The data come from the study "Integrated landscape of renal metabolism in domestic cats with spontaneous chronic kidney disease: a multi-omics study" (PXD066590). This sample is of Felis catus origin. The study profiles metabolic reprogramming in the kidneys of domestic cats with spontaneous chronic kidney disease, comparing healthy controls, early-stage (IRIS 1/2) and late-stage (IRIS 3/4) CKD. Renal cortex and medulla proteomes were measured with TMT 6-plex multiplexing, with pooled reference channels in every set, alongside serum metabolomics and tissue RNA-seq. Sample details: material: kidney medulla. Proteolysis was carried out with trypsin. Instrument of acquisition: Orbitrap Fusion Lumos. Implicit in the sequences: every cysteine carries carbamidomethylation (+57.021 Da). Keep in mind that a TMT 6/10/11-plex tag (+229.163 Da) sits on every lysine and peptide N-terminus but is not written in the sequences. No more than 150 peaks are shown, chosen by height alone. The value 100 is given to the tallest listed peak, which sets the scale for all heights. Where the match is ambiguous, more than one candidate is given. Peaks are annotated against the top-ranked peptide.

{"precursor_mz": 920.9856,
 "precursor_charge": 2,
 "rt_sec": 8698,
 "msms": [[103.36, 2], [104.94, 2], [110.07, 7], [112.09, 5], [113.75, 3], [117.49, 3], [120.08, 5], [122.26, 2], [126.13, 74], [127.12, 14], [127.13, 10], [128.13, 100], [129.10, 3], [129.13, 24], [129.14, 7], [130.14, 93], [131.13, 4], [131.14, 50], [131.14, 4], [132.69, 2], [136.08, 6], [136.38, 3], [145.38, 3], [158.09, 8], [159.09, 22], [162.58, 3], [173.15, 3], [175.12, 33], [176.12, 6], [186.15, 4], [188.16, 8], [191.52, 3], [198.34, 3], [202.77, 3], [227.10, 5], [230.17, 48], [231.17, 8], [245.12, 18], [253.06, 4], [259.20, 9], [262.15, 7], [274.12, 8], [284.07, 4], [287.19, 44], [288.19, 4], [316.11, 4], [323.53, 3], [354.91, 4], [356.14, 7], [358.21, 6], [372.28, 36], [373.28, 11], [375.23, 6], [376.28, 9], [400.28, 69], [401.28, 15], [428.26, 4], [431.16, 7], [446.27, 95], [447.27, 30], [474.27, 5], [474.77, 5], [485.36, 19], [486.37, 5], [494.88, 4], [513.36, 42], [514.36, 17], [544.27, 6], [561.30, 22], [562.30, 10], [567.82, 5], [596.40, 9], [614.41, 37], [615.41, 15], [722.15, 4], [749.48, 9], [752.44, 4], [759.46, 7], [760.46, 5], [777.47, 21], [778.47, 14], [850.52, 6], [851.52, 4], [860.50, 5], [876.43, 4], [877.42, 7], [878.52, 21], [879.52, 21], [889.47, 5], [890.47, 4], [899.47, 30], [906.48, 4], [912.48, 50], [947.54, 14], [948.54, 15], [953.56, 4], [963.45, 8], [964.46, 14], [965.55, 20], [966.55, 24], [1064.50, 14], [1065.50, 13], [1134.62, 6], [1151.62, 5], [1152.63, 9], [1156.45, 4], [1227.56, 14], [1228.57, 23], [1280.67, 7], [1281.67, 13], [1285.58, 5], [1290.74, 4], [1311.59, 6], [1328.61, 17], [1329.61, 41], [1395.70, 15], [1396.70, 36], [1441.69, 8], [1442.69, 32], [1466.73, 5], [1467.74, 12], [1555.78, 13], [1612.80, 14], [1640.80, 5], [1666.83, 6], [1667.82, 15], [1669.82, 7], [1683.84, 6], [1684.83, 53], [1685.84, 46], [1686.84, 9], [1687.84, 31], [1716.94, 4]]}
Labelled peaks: y1 175.12; y2 262.15; y3 375.23; y4 446.27; y5 561.30; y7 876.43; y8 963.45; y9 1064.50; y10 1227.56; y11 1328.61; y12 1441.69; b1 287.19; b2 400.28; b3 513.36; b4 614.41; b5 777.47; b6 878.52; b7 965.55; b8 1151.62; b9 1280.67; b10 1395.70; b11 1466.73; y1-NH3 158.09; y2-NH3 245.12; y3-NH3 358.21; y4-H2O 428.26; y5-NH3 544.27; b4-H2O 596.40; b5-H2O 759.46; b6-H2O 860.50; b7-H2O 947.54; a1 259.20; a2 372.28; a3 485.36; a5 749.48; a6 850.52; internal SW 274.12; internal EDA 316.11; internal WED 431.16; immonium R-NH3 112.09; immonium Y 136.08; immonium W 159.09; intact tag 230.17; reporter 126.13; reporter 127.12; reporter 127.13; reporter 128.13; reporter 129.13; reporter 129.14; reporter 130.14; reporter 131.13; reporter 131.14; reporter 131.14; y1 13C 176.12; intact tag 13C 231.17; b1 13C 288.19; a2 13C 373.28; b2 13C 401.28; y4 13C 447.27; a3 13C 486.37; b3 13C 514.36; y5 13C 562.30; b4 13C 615.41; b5-H2O 13C 760.46; b5 13C 778.47; a6 13C 851.52; b6 13C 879.52; b7-H2O 13C 948.54; b7 13C 966.55; y9 13C 1065.50
Ranked matches:
- GLLTYTSWEDALSR, high, 99%
Modifications: only the fixed ones | Theoretical neutral mass: 1839.9570 Da | Share of listed intensity explained: 68% | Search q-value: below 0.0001 | Organism: Felis catus